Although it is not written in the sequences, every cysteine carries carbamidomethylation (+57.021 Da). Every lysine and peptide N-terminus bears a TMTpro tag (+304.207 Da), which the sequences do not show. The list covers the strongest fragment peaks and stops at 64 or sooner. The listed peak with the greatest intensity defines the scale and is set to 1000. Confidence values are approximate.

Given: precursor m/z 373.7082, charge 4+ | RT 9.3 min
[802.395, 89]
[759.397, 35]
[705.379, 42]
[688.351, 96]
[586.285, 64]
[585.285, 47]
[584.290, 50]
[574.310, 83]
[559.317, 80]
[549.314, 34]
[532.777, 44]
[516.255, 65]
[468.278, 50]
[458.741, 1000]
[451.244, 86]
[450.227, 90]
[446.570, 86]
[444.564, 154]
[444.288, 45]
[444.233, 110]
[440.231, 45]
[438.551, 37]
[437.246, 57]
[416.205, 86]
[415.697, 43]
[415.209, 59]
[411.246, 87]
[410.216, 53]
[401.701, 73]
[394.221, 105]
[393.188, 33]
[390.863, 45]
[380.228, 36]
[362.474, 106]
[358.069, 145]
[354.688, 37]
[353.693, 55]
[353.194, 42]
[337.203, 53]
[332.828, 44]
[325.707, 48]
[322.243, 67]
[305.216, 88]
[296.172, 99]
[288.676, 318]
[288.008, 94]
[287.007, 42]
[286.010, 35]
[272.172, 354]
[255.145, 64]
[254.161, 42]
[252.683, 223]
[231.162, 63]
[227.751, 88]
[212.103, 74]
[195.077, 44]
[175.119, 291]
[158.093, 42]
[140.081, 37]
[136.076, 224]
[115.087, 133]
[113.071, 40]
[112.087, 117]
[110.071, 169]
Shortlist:
* RDPNNYRPR: 99%
Monoisotopic mass: 1490.8027 Da
Precursor error: +0.7 ppm
Explained intensity: 60%
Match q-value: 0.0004
Precursor neutral mass: 1490.804 Da
Residues whose order the peaks leave open: none
Peaks accounted for: 112.087 imm(R-NH3), 136.076 imm(Y), 158.093 y1-NH3, 175.119 y1, 212.103 PN internal, 231.162 b1^2+, 254.161 y2-H2O, 255.145 y2-NH3, 272.172 y2, 288.676 b2^2+, 296.172 y4^2+, 305.216 tag ion, 337.203 b3^2+, 353.194 y5^2+, 394.221 b4^2+, 401.701 y6-NH3^2+, 410.216 y6^2+, 411.246 y3-NH3, 450.227 y7-NH3^2+, 451.244 b5^2+, 458.741 y7^2+, 516.255 y8^2+, 532.777 b6^2+, 559.317 b2-NH3, 574.310 y4-NH3, 688.351 y5-NH3, 705.379 y5, 802.395 y6-NH3

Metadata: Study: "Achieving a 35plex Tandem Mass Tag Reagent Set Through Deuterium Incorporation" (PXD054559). Source species: Homo sapiens. Digestion protease: trypsin. Acquired with HCD fragmentation.